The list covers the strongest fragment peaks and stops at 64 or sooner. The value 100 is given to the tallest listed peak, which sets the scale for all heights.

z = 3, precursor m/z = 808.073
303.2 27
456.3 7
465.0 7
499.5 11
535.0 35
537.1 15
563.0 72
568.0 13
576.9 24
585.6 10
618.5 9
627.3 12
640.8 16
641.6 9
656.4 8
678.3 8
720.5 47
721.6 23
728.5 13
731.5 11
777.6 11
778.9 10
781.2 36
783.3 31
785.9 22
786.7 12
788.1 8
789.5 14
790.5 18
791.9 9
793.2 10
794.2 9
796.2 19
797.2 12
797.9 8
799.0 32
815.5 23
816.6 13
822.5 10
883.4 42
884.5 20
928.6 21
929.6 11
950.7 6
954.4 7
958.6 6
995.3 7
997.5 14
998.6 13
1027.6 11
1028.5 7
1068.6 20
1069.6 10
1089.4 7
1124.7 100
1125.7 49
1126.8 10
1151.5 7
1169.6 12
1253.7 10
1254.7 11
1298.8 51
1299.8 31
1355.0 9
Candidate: [Carbamidomethyl]-RLETYYNATEPVISFYDKR (70%) / RLE[Carbamidomethyl]TYYNATEPVISFYDKR (5%)
Observed mass: 2421.197 Da
Fragment assignments (best match): y2 = 303.2, b3 = 456.3, y7 2+ = 465.0, b7 2+ = 499.5, b8 2+ = 535.0, y9 2+ = 563.0, b9 2+ = 585.6, y10 2+ = 627.3, y16 3+ = 656.4, y11 2+ = 678.3, b5 = 720.5, b5 M+1 = 721.6, y5 = 728.5, y6 = 815.5, y6 M+1 = 816.6, b6 = 883.4, b6 M+1 = 884.5, y7 = 928.6, y7 M+1 = 929.6, b7 = 997.5, y8 = 1027.6, y8 M+1 = 1028.5, b8 = 1068.6, b8 M+1 = 1069.6, y9 or b18 2+ = 1124.7, b9-H2O = 1151.5, b9 = 1169.6, y10 = 1253.7, b10 = 1298.8, b10 M+1 = 1299.8, y11 = 1355.0

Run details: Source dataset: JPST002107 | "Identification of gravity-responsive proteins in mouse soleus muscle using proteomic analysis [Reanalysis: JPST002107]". The sample was taken from Mus musculus. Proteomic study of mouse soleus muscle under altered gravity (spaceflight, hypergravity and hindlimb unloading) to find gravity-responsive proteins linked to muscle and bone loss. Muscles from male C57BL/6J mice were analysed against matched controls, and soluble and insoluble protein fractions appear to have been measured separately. Protease for the digest: trypsin. Fragmentation: CID; instrument: LTQ Orbitrap Elite. Fragment masses are of low resolution, good to about 0.5 m/z.